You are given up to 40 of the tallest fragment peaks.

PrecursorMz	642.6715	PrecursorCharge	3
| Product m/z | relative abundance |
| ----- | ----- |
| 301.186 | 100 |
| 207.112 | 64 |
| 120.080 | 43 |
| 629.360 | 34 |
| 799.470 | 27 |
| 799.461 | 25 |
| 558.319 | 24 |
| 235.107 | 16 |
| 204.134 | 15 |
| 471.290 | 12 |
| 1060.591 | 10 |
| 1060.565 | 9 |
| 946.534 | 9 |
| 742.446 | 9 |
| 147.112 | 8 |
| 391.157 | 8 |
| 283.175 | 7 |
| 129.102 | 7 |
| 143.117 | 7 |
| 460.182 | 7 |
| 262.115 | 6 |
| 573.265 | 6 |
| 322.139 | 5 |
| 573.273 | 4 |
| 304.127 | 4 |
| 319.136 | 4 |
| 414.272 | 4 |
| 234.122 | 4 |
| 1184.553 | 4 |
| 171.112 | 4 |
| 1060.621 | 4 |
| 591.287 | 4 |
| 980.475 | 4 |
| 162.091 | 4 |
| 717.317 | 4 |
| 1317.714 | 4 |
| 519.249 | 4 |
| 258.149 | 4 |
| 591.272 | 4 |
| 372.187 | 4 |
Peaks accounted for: immonium F (120.080), y1-18 (129.102), int(GI-28) (143.117), y1 (147.112), int(GI) (171.112), y2 (204.134), int(FS-28) (207.112), int(NF-28) (234.122), int(FS) (235.107), int(SGI) (258.149), int(NF) (262.115), y3-18 (283.175), y3 (301.186), int(SGIN) (372.187), y4 (414.272), y5 (471.290), y6 (558.319), y7 (629.360), y8 (742.446), b12 (1184.553)
Candidates, best first:
1. TFSGSVSGINFSLASGLPGK: 90%
Elemental formula: C86H136N22O28
Precursor mass error: +1.7 ppm
Intensity explained: 72%
Protein match: Non-specific lipid-transfer protein (NLTP2_0, A0A438DZR8)
Protein's organism: Vitis vinifera
Stretches of unproven order: T1-S12

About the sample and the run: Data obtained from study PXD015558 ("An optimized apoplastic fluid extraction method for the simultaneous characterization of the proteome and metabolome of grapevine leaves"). Taxonomy: Vitis vinifera. Sample details: material: leaf apoplastic fluid; extract: apoplastic proteins, methanol/ammonium acetate precipitated, in-gel trypsin digest. Proteolysis: trypsin. The mass spectrometer used for acquisition was TripleTOF 6600.